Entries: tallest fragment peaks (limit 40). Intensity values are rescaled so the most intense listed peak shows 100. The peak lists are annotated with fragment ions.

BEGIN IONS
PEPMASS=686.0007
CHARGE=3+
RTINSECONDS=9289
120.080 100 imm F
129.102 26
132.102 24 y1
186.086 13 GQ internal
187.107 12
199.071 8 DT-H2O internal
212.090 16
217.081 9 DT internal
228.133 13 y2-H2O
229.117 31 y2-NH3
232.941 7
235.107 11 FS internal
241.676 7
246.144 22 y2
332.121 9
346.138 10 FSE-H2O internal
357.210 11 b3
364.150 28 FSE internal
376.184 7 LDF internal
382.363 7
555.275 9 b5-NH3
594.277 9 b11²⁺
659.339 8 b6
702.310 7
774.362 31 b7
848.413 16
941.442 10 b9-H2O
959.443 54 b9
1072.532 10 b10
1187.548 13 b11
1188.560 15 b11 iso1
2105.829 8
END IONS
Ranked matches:
- KLDTNSDGQLDFSEFLNL	90%
Modifications: none; Intensity explained: 80%; From protein: Protein S100-A11 (S100A11, P31949); Species: Homo sapiens; Precursor neutral mass: 2054.980 Da; Peptide ends: one end was not made by the enzyme

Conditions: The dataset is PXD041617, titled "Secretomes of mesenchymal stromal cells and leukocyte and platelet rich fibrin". Sample from Homo sapiens. Experimental condition: material: L-PRF conditioned medium; extract: conditioned medium, 3 kDa ultrafiltration. The sample was digested using trypsin. Which instrument and fragmentation? LTQ Orbitrap Elite and HCD.